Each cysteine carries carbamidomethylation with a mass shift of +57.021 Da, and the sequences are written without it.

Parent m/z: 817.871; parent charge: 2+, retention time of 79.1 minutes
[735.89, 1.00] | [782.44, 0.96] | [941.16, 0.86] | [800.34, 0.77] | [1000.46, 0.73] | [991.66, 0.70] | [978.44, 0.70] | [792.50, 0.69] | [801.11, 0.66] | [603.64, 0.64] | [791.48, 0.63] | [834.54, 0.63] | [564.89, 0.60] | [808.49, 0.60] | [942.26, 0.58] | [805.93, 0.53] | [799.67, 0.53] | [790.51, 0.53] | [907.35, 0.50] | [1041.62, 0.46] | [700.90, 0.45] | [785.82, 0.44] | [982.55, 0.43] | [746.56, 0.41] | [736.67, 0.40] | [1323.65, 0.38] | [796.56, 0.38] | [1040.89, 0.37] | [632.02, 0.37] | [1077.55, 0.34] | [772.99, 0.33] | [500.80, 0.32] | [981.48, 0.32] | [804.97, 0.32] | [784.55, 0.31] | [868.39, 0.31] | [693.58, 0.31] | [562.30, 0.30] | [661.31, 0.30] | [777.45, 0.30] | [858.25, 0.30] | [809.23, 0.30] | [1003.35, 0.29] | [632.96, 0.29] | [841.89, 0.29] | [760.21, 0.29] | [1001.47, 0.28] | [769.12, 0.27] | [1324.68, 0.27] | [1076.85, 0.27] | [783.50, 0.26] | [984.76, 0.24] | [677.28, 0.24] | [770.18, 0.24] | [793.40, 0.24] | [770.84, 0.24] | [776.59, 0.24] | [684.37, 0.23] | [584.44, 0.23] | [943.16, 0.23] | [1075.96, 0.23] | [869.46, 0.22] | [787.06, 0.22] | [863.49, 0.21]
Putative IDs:
- SFCYVADMVNGLMK, 0.90
Molecular formula: C71H111N17O21S3 | Intensity explained: 13% | Backbone bonds with an ion: 7 of 13 | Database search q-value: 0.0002 | Observed mass: 1633.727 Da | Order not fixed by the main ion series: S1-F2, C3-Y4, N10-K14
Assignments:
562.30: y5
661.31: y6
700.90: y12^2
792.50: y7
793.40: y7 isotope
907.35: y8
978.44: y9
1077.55: y10

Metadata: The peptides result from digestion with trypsin. The spectra were recorded with CID fragmentation. Fragment masses are of low resolution, good to about 0.5 m/z.